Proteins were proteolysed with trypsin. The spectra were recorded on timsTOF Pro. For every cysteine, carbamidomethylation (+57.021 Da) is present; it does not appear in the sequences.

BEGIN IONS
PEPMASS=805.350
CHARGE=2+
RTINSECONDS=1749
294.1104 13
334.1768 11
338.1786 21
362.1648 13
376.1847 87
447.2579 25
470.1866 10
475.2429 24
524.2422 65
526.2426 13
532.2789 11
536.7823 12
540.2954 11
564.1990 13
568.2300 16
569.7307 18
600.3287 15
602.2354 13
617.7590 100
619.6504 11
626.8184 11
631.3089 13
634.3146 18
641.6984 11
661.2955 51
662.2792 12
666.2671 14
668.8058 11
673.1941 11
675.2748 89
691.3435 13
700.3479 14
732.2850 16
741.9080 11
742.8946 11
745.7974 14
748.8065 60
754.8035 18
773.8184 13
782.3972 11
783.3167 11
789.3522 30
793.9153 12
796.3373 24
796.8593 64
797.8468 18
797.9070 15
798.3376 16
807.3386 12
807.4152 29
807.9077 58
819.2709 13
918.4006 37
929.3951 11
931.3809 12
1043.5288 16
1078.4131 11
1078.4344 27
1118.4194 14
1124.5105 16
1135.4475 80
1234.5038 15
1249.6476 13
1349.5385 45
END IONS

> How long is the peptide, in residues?
Its length is 13 residues.

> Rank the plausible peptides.
IFDVGCEQHGEYR
Chance of being right: 99%
Lower-ranked matches: none

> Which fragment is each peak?
338.1786 [y2+] | 362.1648 [int. FDV] | 376.1847 [b3+] | 447.2579 [a4+] | 475.2429 [b4+] | 524.2422 [y4+] | 532.2789 [b5+] | 568.2300 [y9++] | 617.7590 [y10++] | 661.2955 [y5+] | 666.2671 [y11-H2O++] | 675.2748 [y11++] | 748.8065 [y12++] | 789.3522 [y6+] | 796.3373 [parent-H2O++] | 918.4006 [y7+] | 931.3809 [b8-H2O+] | 1078.4344 [y8+] | 1118.4194 [y9-NH3+] | 1135.4475 [y9+] | 1234.5038 [y10+] | 1349.5385 [y11+]

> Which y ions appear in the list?
y2, y4, y5, y6, y7, y8, y9, y10, y11 and y12.

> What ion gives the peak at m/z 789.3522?
Identity of m/z 789.3522: y6+ - the last 6 residues (QHGEYR), charge 1+.

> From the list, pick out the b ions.
b3, b4 and b5.